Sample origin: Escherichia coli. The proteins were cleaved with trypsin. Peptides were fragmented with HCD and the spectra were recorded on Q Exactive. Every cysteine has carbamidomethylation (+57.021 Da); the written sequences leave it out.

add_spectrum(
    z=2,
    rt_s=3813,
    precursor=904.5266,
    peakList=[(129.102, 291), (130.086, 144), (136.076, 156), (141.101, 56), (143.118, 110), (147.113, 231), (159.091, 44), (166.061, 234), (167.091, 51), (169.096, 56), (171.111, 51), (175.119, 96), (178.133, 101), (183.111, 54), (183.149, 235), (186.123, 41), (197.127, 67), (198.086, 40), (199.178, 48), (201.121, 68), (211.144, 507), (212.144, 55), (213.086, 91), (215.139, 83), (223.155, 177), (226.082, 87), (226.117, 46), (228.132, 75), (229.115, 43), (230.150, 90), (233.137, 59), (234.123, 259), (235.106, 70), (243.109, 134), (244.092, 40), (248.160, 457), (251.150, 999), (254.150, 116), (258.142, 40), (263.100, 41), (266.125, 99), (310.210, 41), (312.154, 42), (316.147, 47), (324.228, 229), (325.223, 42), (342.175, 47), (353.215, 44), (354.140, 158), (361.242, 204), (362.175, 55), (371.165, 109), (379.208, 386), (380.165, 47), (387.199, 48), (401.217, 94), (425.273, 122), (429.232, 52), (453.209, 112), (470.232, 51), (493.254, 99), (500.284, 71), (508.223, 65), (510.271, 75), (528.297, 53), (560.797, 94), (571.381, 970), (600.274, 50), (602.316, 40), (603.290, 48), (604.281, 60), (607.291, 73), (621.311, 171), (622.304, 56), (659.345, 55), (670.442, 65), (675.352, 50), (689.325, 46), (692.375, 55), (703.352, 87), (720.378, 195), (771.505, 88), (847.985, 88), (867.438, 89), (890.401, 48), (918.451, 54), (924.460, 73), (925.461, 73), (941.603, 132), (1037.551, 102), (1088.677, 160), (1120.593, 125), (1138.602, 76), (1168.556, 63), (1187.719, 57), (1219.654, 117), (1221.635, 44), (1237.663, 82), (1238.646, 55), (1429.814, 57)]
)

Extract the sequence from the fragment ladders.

The precursor appears at m/z 904.5266 with charge 2+; its neutral mass is 1807.039 Da.

Take water plus a proton (19.018) as the start and read the y series from the C-terminus:
y1 147.113: +128.095 = K
y2 248.160: +101.047 = T
y3 361.242: +113.082 = L/I
y5 571.381: +210.139 = a gap, perhaps L/I + P
y6 670.442: +99.061 = V
y7 771.505: +101.063 = T
y9 941.603: +170.098 = a gap, perhaps A + V, or G + L/I
y10 1088.677: +147.074 = F
From the last y ion up to MH+: 719.37 = an unassigned stretch

b ions: N-terminus first, starting mass one proton (1.007):
b2 251.150: +250.143 = a gap, perhaps H + L/I
b3 379.208: +128.058 = Q
b4 493.254: +114.046 = N
b5 621.311: +128.057 = Q
b6 720.378: +99.067 = V
b7 867.438: +147.060 = F
b8 924.460: +57.022 = G
b9 1037.551: +113.091 = L/I
b10 1138.602: +101.051 = T
b11 1237.663: +99.061 = V

Reading, N- to C-terminus: [250.143 Da]QNQVFGLTV[210.139 Da]LTK (unresolved stretches are given as masses). L is written for L/I.

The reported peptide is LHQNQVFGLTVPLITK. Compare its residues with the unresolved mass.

250.143 Da is LH, whose residues add up to 250.143.
210.139 Da is PL, whose residues add up to 210.137.
The peptide's calculated mass is 1807.036 Da.

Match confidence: 0.99
Ion assignments: 147.113 = y1, 248.160 = y2, 361.242 = y3, 571.381 = y5, 670.442 = y6, 771.505 = y7, 941.603 = y9, 1088.677 = y10, 1187.719 = y11, 1429.814 = y13, 847.985 = y15^2+, 251.150 = b2, 379.208 = b3, 493.254 = b4, 621.311 = b5, 720.378 = b6, 867.438 = b7, 924.460 = b8, 1037.551 = b9, 1138.602 = b10, 1237.663 = b11, 129.102 = y1-H2O, 130.086 = y1-NH3, 230.150 = y2-H2O, 233.137 = b2-H2O, 362.175 = b3-NH3, 603.290 = b5-H2O, 604.281 = b5-NH3, 703.352 = b6-NH3, 510.271 = b9-H2O^2+, 1120.593 = b10-H2O, 560.797 = b10-H2O^2+, 1219.654 = b11-H2O, 659.345 = b12-NH3^2+, 223.155 = a2, 143.118 = internal-GL-CO, 171.111 = internal-GL, 183.111 = internal-TV-H2O, 183.149 = internal-PL-CO, 197.127 = internal-VP, 201.121 = internal-TV, 211.144 = internal-PL, 215.139 = internal-LT, 228.132 = internal-QV, 243.109 = internal-QN, 266.125 = internal-HQ, 310.210 = internal-VPL, 324.228 = internal-PLI, 342.175 = internal-NQV, 371.165 = internal-QNQ, 380.165 = internal-HQN, 425.273 = internal-PLIT, 470.232 = internal-QNQV, 508.223 = internal-HQNQ, 925.461 = b8 M+1